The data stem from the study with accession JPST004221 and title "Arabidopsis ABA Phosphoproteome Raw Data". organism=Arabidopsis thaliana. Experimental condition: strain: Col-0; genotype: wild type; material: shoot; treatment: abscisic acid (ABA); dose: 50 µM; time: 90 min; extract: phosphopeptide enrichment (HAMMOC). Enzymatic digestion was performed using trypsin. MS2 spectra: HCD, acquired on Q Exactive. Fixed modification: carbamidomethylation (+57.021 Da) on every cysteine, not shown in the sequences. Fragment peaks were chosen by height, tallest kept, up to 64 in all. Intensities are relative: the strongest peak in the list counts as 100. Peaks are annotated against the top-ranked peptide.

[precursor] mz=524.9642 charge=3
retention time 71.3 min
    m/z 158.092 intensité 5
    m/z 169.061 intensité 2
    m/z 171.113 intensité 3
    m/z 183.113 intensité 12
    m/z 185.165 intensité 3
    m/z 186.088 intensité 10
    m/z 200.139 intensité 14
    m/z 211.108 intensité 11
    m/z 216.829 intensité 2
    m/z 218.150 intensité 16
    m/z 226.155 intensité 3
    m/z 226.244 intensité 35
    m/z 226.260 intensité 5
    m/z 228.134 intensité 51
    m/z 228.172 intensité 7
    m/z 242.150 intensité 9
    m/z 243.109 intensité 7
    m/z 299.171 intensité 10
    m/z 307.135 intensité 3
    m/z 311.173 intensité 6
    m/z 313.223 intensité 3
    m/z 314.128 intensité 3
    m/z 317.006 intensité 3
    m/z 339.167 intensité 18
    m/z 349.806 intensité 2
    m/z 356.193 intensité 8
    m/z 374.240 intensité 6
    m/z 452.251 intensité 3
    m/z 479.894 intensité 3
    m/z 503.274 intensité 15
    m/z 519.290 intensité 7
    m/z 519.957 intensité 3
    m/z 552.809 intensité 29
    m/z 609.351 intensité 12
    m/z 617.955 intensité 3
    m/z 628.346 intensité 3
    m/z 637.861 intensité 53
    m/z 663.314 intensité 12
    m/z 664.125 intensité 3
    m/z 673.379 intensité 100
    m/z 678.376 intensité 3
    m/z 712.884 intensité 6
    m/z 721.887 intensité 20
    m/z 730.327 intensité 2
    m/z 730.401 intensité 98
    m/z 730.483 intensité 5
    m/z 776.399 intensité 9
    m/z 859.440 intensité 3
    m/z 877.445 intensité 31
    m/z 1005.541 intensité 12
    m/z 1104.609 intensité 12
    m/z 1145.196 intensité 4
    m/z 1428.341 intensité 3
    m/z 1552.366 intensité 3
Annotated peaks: 673.379 [y13++] | 730.401 [y14++] | 637.861 [y12++] | 228.134 [b2] | 877.445 [y8] | 552.809 [y10++] | 721.887 [y14-NH3++] | 339.167 [b4-NH3] | 218.150 [y2] | 200.139 [a2] | 609.351 [y11++] | 1005.541 [y9] | 1104.609 [y10] | 663.314 [y6] | 211.108 [b2-NH3] | 186.088 [internal-NA] | 299.171 [b3] | 242.150 [internal-AGI] | 776.399 [y7] | 356.193 [b4] | 228.172 [internal-VK] | 519.290 [precursor-NH3+++] | 243.109 [internal-NAG] | 374.240 [y4] | 158.092 [internal-NA-CO] | 171.113 [internal-GI] | 859.440 [y8-H2O] | 452.251 [b5-NH3] | 678.376 [b13++]
Best match: INAGIVKTLCEGVAK, probability 99%
Mods: only the fixed ones | Precursor mass error: +0.2 ppm | Matched intensity: 81% | Bonds covered: 11 of 14 | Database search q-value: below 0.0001